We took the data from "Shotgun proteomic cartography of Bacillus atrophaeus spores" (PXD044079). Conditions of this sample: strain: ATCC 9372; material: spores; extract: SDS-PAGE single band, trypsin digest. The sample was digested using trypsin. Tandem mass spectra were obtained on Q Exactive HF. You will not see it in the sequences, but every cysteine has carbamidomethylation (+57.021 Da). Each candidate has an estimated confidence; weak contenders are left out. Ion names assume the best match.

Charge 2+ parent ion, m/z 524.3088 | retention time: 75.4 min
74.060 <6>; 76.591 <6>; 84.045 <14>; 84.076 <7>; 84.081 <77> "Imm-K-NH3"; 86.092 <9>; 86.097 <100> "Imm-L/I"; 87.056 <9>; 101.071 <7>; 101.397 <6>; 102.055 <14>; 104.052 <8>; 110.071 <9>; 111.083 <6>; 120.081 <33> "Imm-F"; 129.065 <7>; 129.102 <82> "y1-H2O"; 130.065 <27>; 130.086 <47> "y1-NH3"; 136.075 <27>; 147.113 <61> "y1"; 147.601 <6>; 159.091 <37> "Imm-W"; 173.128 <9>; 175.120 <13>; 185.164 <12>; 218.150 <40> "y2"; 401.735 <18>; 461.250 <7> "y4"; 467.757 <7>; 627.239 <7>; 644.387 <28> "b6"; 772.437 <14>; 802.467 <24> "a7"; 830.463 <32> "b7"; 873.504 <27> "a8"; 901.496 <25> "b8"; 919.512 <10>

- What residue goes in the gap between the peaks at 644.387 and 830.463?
  A difference of 186.076 is observed; it matches tryptophan (W), residue mass 186.079.

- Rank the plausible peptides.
  IRFGLGWAK
Confidence in the match: 99%
Runners-up: none close

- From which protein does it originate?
  Dehydrogenase (BATR1942_18190, A0ABM5M369), residues 328 to 336.

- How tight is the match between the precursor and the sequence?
  The calculated m/z equals 524.3085; accordingly, the error equals +0.5 ppm.